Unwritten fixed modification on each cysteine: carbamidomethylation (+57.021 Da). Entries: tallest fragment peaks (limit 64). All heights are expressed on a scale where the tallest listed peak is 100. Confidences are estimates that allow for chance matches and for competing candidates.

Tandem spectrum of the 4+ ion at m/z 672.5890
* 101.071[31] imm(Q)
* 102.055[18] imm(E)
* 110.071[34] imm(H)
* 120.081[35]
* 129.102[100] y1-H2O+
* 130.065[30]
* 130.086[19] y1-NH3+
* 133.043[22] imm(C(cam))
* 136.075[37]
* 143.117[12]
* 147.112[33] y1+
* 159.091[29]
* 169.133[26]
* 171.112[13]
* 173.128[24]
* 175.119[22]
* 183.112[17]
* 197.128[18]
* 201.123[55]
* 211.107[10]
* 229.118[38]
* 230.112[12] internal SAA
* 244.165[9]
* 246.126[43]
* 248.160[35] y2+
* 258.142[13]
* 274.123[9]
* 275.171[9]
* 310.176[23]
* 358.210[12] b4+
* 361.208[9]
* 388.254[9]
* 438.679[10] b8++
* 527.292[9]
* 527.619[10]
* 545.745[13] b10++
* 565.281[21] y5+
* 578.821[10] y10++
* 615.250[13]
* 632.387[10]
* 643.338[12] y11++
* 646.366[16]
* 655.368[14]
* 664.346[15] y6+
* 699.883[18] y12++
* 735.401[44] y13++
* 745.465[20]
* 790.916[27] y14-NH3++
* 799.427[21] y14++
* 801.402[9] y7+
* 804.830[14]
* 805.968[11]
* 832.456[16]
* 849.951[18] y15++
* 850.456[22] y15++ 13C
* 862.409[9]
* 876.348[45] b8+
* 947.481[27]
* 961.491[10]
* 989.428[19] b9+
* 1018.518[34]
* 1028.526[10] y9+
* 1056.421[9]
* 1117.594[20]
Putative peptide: KSAACQDDLTQALEKLNHVTSETK
Confidence: secure, 99%
Other candidates: n/a
Modified residues: only the fixed ones; Molecular formula: C111H187N33O42S; Calculated mass: 2686.3232 Da; Precursor mass error: +1.4 ppm; Backbone bonds with an ion: 14 of 23; Stretches of unproven order: K1-A4, C5-D8, L16-N17, T20-E22

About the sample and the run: The sample comes from Homo sapiens. The sample: material: ejaculated spermatozoa. The sample was digested using trypsin. Fragmentation type: HCD.